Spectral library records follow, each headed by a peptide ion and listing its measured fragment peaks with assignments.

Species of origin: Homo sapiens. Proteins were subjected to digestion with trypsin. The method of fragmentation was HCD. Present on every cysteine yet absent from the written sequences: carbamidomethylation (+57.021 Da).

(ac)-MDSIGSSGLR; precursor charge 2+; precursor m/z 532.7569
74.061 [4.7];
84.045 [9.5];
84.081 [18.8];
86.097 [100.0] L/I immonium;
88.040 [5.4] D immonium;
89.060 [6.3];
98.060 [4.3];
101.071 [6.0];
102.055 [7.7];
104.053 [11.0] M immonium;
110.071 [6.5];
120.081 [19.2];
129.102 [20.2];
130.065 [5.8];
130.086 [9.5];
133.086 [4.8];
136.075 [27.6];
146.063 [20.4] a_1;
147.112 [12.3];
157.133 [6.3];
173.128 [8.3];
174.058 [32.5] b_1;
175.072 [6.6] int. SS;
175.119 [15.8] y_1;
185.055 [5.4] int. DS-H2O;
203.065 [4.4] int. DS;
233.164 [5.1];
289.084 [17.1] b_2;
327.664 [5.3];
348.121 [6.3] a_3;
358.106 [19.8] b_3-H2O;
376.116 [9.2] b_3;
479.298 [4.4];
519.288 [9.3] y_5;
576.309 [74.3] y_6;
660.384 [5.9];
660.888 [7.1];
689.393 [10.8] y_7;
776.425 [9.8] y_8;
891.450 [10.0] y_9
Probability correct: 0.99